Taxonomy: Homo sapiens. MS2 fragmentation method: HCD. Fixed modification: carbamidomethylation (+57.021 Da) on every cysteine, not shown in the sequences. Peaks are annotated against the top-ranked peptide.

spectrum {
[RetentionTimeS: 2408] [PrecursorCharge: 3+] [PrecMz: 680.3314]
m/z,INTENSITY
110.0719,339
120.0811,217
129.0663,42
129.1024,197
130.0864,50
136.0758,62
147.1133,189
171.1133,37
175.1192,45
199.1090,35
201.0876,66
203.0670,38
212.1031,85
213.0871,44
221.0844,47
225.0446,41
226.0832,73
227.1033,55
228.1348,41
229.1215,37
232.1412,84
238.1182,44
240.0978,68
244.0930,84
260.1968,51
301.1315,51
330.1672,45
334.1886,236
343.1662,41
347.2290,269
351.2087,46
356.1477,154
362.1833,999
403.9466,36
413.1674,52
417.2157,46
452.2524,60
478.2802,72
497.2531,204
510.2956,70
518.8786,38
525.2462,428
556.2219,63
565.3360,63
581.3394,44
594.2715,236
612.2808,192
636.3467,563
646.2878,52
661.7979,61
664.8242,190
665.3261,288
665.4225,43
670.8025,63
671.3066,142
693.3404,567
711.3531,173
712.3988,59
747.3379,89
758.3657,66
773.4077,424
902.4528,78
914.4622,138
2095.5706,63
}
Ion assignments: 362.1833 (b3+), 693.3404 (b6-H2O+), 636.3467 (y6+), 525.2462 (b4+), 773.4077 (y7+), 110.0719 (immonium H), 665.3261 (y12++ isotope), 594.2715 (b5-H2O+), 334.1886 (a3+), 120.0811 (immonium F), 497.2531 (a4+), 612.2808 (b5+), 664.8242 (y12++), 711.3531 (b6+), 356.1477 (int(PEE)), 232.1412 (y2+), 902.4528 (y8+), 478.2802 (y4+), 201.0876 (int(EA)), 136.0758 (immonium Y), 227.1033 (int(PE)), 301.1315 (int(HY)), 175.1192 (y1+), 199.1090 (int(PE-CO))
Possible identities:
#1 [Gln->pyro-Glu]-QLHYSVPEEAEHGTFVGR (90%)
Calculated monoisotopic mass: 2037.9545 Da
Intensity explained: 67%
Backbone bonds with an ion: 10 of 17
Source protein: Protocadherin alpha-9 (PCDHA9, Q9Y5H5)
Residues: 30-47
Observed mass: 2037.972 Da